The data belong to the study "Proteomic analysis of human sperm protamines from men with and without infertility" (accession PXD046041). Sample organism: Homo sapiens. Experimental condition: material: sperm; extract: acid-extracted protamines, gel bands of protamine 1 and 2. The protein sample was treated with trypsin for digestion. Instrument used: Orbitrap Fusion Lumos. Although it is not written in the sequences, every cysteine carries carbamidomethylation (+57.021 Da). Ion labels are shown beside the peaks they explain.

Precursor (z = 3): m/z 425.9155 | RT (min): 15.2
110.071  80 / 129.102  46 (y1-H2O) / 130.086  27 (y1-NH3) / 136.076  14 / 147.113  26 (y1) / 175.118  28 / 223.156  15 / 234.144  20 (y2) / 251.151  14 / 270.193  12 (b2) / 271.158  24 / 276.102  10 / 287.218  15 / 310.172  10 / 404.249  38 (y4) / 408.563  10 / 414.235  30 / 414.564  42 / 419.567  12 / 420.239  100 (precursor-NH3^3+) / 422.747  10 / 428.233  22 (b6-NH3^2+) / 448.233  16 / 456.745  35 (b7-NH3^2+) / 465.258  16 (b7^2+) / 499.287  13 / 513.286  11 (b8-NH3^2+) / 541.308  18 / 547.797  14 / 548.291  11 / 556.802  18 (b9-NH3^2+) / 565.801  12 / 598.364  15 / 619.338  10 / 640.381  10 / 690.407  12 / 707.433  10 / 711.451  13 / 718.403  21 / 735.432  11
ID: RLRLWM[Oxidation]GLSK
Match probability: 35%
Competing matches: RLRLW[Oxidation]MGLSK (30%)
Measured neutral mass: 1274.725 Da